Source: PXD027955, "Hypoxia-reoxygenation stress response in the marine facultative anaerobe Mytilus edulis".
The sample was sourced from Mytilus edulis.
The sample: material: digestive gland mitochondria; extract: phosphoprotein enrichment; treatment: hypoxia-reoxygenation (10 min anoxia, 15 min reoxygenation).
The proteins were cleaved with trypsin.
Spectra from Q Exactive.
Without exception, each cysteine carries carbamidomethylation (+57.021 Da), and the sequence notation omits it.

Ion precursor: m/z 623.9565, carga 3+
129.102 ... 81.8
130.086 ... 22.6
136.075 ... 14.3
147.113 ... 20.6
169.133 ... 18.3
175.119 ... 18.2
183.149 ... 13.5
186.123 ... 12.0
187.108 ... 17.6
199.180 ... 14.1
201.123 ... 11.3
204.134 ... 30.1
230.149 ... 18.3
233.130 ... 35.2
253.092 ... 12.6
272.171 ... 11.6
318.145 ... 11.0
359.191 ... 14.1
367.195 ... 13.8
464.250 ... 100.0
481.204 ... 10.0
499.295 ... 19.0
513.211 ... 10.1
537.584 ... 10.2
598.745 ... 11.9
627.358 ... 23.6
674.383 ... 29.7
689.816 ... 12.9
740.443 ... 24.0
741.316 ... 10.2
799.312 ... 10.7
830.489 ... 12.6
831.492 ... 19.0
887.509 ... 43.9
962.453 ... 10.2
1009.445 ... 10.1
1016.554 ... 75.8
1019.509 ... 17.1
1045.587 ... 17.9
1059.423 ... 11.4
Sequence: M[Oxidation]IHDLDGTCHPIPYGK (99%)
Modified residues: oxidation on M1
Elemental formula: C81H124N22O25S2
Precursor error: -3.9 ppm
Intensity explained: 50%
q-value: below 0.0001
Protein match: KMO (MEDL_57438, A0A8S3UJH0)
Neutral mass: 1868.848 Da
Order not fixed by the main ion series: M1-D4, L5-D6, G7-C9, P11-I12
Ion assignments:
mz,ion
147.11,y1 +K
204.13,y2 +G
367.20,y3 +Y
464.25,y4 +P
674.38,y6 +PI
513.21,b4
741.32,b6 +LD
1059.42,b9 +GTC
598.75,b10++ +H
129.10,y1-H2O
130.09,y1-NH3
186.12,y2-H2O
187.11,y2-NH3
233.13,a2
318.15,internal PYG
481.20,internal HDLD
136.08,imm. Y